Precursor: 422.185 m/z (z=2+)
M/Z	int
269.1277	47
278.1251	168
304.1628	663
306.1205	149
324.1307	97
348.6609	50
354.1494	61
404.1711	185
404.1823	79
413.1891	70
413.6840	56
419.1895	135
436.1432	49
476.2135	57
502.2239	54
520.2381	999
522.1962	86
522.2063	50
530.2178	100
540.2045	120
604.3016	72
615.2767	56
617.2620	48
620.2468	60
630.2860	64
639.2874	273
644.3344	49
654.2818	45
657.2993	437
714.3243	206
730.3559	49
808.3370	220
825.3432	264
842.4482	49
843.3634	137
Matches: {"EGHTDER": 0.99}
Modifications: none
Monoisotopic mass: 842.3519 Da
Share of listed intensity explained: 64%
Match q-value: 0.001
Measured neutral mass: 842.355 Da
Order taken from the database: E6-R7
Matched peaks:
* 304.1628 = y2 +ER
* 419.1895 = y3 +D
* 520.2381 = y4 +T
* 657.2993 = y5 +H
* 714.3243 = y6 +G
* 324.1307 = b3 +EGH
* 540.2045 = b5 +TD
* 502.2239 = y4-H2O
* 639.2874 = y5-H2O
* 348.6609 = y6-H2O++
* 306.1205 = b3-H2O
* 522.1962 = b5-H2O
* 843.3634 = p

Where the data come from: Cleaved with trypsin. Mass spectrometer used: timsTOF HT.